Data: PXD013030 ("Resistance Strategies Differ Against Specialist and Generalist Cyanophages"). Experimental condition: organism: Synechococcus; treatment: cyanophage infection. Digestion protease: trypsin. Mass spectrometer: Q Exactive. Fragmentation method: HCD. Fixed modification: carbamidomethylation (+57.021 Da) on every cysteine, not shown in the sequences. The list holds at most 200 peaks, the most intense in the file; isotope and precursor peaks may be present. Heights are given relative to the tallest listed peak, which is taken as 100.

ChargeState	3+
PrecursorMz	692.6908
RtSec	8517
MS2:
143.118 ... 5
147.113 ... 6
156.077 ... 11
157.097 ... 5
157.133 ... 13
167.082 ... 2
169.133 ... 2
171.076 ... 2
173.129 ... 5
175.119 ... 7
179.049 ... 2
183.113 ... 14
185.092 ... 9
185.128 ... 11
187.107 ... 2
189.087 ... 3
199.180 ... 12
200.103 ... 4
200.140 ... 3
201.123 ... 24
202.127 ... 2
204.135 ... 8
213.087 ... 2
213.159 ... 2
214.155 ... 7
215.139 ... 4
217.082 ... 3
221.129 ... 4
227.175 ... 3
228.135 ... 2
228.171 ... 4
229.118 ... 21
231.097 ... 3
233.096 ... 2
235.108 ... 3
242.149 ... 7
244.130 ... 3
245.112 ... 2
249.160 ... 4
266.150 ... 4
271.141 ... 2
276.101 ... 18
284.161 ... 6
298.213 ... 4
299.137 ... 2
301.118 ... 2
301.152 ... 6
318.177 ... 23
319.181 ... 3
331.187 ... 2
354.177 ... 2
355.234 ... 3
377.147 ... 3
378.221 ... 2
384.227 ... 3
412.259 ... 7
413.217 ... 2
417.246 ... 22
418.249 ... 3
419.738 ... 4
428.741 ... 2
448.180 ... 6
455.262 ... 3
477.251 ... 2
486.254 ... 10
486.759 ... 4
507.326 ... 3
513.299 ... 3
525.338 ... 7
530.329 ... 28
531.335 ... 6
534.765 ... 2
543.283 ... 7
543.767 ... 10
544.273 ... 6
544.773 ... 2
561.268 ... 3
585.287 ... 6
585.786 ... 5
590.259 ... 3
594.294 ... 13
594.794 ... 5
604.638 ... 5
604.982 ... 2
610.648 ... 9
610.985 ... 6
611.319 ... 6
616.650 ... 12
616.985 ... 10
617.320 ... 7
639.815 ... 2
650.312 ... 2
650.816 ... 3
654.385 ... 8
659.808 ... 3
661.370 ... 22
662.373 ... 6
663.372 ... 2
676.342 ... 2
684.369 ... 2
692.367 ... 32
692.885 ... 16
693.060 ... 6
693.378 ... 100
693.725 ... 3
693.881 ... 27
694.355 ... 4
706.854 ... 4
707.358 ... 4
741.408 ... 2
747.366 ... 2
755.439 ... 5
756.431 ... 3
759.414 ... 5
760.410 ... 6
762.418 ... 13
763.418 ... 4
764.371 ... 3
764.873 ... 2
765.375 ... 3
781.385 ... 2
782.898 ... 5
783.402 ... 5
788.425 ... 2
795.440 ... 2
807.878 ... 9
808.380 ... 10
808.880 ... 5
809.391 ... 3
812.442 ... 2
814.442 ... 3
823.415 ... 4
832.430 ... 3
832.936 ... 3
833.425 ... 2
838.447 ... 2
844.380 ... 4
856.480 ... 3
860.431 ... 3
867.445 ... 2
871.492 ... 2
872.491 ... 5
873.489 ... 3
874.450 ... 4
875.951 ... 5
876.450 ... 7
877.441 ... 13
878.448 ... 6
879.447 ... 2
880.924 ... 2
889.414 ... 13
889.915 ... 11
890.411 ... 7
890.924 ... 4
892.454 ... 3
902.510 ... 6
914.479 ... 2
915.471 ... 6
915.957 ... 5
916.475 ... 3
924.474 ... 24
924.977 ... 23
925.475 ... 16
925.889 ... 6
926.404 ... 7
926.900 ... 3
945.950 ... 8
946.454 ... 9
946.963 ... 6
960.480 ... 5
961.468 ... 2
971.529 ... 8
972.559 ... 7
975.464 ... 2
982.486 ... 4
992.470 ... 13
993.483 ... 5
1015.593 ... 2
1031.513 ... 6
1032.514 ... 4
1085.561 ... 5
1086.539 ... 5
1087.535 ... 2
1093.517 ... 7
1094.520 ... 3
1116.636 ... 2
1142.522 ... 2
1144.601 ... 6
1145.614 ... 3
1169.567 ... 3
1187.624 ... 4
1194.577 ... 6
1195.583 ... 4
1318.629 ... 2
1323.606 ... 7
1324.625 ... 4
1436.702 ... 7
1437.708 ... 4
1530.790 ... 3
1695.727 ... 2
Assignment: LDPSVKIETTDDTMLVNGK (confidence 0.99)
PTMs: none; Explained intensity: 34%; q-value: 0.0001; Stretches of unproven order: L1-D2, E8-T9
Assignments: y1 147.113, y2-NH3 187.107, a2 201.123, a2 isotope 202.127, y2 204.135, b2 229.118, int(PSV-H2O) 266.150, int(VNG) 271.141, int(PSV) 284.161, y3-NH3 301.152, y3 318.177, y3 isotope 319.181, y6²⁺ 331.187, int(LVNG) 384.227, y4 417.246, y4 isotope 418.249, y5-NH3 513.299, int(PSVKI) 525.338, y5 530.329, y5 isotope 531.335, y17³⁺ 616.650, y17³⁺ isotope 616.985, y17³⁺ 2nd isotope 617.320, int(PSVKIE) 654.385, y6 661.370, y6 isotope 662.373, y6 2nd isotope 663.372, y7 762.418, y7 isotope 763.418, y14²⁺ 782.898, y14²⁺ isotope 783.402, y15²⁺ 832.430, y15²⁺ isotope 832.936, y16²⁺ 875.951, y16²⁺ isotope 876.450, y8 877.441, y8 isotope 878.448, y8 2nd isotope 879.447, y17-H2O²⁺ 915.471, y17-NH3²⁺ 915.957, y17²⁺ 924.474, y17²⁺ isotope 924.977, y17²⁺ 2nd isotope 925.475, y9 992.470, y10 1093.517, y10 isotope 1094.520, y12 1323.606, y13 1436.702, y13 isotope 1437.708